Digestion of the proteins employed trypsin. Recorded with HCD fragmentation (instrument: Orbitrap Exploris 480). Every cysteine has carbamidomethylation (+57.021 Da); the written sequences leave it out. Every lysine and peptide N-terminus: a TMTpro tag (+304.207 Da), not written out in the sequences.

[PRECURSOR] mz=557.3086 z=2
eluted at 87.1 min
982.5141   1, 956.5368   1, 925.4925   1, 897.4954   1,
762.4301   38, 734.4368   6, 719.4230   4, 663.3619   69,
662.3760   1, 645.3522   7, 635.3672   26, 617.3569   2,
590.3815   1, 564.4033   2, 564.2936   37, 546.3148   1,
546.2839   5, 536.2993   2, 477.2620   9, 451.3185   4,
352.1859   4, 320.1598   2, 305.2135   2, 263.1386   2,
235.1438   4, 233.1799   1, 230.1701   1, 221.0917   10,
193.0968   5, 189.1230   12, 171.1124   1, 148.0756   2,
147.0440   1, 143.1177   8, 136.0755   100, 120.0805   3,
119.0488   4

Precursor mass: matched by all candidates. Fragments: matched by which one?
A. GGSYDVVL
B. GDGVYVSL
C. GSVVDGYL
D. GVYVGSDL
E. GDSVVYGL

Best fit: E
The number of matched b and y ions is 1 for A, 2 for B, 3 for C, 1 for D and 8 for E.

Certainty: 99%
Matched peaks: 189.1230 y2+ | 352.1859 y3+ | 477.2620 b2+ | 564.2936 b3+ | 663.3619 b4+ | 762.4301 b5+ | 925.4925 b6+ | 982.5141 b7+ | 171.1124 y2-H2O+ | 546.2839 b3-H2O+ | 645.3522 b4-H2O+ | 536.2993 a3+ | 635.3672 a4+ | 734.4368 a5+ | 897.4954 a6+ | 193.0968 internal YG-CO | 221.0917 internal YG | 235.1438 internal VY-CO | 263.1386 internal VY | 320.1598 internal VYG | 136.0755 immonium Y | 305.2135 cleaved tag